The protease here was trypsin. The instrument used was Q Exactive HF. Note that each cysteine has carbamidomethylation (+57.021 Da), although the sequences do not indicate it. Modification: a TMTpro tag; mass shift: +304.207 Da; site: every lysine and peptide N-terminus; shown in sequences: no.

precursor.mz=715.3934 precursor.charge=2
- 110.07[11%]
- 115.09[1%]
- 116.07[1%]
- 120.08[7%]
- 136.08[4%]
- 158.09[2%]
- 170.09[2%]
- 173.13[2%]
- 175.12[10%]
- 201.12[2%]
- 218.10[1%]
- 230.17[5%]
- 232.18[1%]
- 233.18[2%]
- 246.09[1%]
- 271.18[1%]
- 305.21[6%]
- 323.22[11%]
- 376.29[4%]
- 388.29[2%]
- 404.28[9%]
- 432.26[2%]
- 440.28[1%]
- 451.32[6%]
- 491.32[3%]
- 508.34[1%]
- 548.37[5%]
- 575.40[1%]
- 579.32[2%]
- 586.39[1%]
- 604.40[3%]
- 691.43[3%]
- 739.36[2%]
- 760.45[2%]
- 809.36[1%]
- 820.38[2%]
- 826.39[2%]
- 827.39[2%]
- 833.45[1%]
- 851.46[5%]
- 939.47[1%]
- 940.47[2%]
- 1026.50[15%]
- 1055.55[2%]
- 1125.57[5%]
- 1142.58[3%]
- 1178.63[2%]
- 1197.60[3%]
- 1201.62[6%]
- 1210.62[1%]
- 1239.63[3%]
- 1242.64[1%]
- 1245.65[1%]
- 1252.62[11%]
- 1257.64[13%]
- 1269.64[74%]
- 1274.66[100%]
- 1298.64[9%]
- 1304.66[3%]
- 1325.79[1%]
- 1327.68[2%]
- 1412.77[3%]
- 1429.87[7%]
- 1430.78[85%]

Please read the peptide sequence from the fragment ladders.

The precursor m/z of 715.3934 at charge 2+ translates to a neutral mass of 1428.772 Da.

Reading the y ions from the C-terminus, with water plus a proton (19.018) as the start:
y1 175.12: +156.10 = R
y 432.26: +257.14 = a gap (could be R + T, in either order)
y 579.32: +147.06 = F
y 739.36: +160.04 = C(+57.02)
y 826.39: +87.03 = S
y 939.47: +113.08 = L/I
y 1026.50: +87.03 = S
From the final y ion to the full peptide (MH+): 403.28 = V with the terminal +304.21

In the b series, reading runs from the N-terminus and begins at a proton (1.007):
b1 404.28: +403.27 = V with the terminal +304.21
b2 491.32: +87.04 = S
b3 604.40: +113.08 = L/I
b4 691.43: +87.03 = S
b5 851.46: +160.03 = C(+57.02)
b7 1055.55: +204.09 = a gap (could be F + G, in either order)
b8 1142.58: +87.03 = S
From: last b ion; to: whole peptide (MH+ - H2O); difference: 269.19 = a gap (could be L/I + R, in either order)

The complement of y 432.26 lies 57.02 from b 1055.55: G
The complement of y 175.12 lies 113.09 from b 1142.58: L/I

Assigned peptide VSISCFGSLR, theoretical mass 1428.772 Da. Note that the steps do not separate L from I.

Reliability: 0.99
Peak assignments:
120.08: imm. F
158.09: y1-NH3
175.12: y1
271.18: y2-NH3
305.21: whole tag
376.29: a1
404.28: b1
432.26: y4
491.32: b2
579.32: y5
586.39: b3-H2O
604.40: b3
691.43: b4
739.36: y6
809.36: y7-NH3
826.39: y7
833.45: b5-H2O
851.46: b5
939.47: y8
1026.50: y9
1055.55: b7
1142.58: b8